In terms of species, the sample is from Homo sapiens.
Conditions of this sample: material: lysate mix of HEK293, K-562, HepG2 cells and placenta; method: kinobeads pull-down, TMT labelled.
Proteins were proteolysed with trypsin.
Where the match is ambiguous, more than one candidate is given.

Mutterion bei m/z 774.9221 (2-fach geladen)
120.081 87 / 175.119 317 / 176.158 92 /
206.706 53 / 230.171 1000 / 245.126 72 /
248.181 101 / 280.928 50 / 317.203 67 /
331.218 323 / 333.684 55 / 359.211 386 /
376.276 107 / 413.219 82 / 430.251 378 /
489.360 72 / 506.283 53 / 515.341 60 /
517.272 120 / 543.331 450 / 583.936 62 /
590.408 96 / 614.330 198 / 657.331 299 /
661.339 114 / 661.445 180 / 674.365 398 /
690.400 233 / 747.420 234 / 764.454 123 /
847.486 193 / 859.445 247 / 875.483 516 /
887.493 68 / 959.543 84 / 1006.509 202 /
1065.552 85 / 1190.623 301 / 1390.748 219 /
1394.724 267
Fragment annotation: 175.12: y1 +R; 674.37: y6; 859.45: y8 +GQ; 1006.51: y9 +F; 1190.62: y11 +AL; 359.21: b1 +[TMT6plex]-E; 430.25: b2 +A; 543.33: b3 +L; 690.40: b4 +F; 747.42: b5 +G; 875.48: b6 +Q; 245.13: y2-NH3; 657.33: y6-NH3; 331.22: a1; 515.34: a3; 847.49: a6; 413.22: internal-PPFA; 120.08: Imm-F; 230.17: intact tag
Top hit: [TMT6plex]-EALFGQPPFASR
Match confidence: 99%
Calculated mass: 1547.8299 Da | Cleavages seen: 7 of 11 | Protein match: Serine/threonine-protein kinase ULK3 (ULK3, Q6PHR2) | Residues: 205-216 | Measured neutral mass: 1547.830 Da | Residues the ladder does not order: P7-S11